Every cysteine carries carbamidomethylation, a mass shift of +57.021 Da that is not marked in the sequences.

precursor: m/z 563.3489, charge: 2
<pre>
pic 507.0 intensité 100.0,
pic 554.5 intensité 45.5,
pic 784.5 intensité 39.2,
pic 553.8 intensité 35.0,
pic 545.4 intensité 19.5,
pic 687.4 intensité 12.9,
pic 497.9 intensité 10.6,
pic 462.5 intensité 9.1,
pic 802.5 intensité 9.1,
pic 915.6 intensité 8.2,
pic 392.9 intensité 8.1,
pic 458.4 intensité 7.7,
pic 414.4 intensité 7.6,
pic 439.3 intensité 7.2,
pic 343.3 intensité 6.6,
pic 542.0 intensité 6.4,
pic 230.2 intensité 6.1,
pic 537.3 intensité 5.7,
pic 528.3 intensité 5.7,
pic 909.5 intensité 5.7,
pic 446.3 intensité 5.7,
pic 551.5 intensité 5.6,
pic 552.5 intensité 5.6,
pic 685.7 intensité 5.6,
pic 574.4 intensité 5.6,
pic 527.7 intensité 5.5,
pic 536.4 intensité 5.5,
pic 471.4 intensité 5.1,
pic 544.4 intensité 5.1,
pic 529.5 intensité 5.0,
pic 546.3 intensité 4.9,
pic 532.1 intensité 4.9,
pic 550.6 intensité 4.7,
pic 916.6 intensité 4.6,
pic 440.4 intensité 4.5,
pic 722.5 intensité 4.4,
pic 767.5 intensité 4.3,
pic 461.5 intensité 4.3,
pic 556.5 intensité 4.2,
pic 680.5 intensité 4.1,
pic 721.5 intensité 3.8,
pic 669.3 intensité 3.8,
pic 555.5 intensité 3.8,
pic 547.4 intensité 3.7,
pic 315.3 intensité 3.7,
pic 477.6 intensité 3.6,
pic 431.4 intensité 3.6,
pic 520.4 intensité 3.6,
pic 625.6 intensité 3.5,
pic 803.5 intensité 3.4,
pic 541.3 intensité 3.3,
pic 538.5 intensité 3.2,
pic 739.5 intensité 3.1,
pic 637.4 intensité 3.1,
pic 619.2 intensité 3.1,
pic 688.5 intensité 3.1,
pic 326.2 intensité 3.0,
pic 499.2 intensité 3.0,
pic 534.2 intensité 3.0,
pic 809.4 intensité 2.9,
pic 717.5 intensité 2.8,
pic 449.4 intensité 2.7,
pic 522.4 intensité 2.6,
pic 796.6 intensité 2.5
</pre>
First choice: IPLDLKPTTK
Conf.: confident
PTMs: none
Formula: C52H92N12O15
Calculated monoisotopic mass: 1124.6805 Da
Precursor error: +2.4 ppm
Backbone bonds with an ion: 6 of 9
Precursor neutral mass: 1124.683 Da
Order not shown by the fragments: P7-K10
Interpreted peaks: 446.3 is y4; 574.4 is y5; 687.4 is y6; 802.5 is y7; 915.6 is y8; 507.0 is y9++; 439.3 is b4; 680.5 is b6; 230.2 is y2-H2O; 556.5 is y5-H2O; 784.5 is y7-H2O; 392.9 is y7-H2O++; 497.9 is y9-H2O++; 554.5 is prec-H2O++; 688.5 is y6 iso1; 803.5 is y7 iso1; 916.6 is y8 iso1

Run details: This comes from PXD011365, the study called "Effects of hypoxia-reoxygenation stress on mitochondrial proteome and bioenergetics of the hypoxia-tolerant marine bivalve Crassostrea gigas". The sample originates from Magallana gigas. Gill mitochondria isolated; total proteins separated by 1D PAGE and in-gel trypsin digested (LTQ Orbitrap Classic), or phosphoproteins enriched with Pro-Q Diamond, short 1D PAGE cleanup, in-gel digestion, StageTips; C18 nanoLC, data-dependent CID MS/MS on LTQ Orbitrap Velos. Enzyme used for proteolysis: trypsin. The fragment scans are low resolution (about ±0.5 m/z).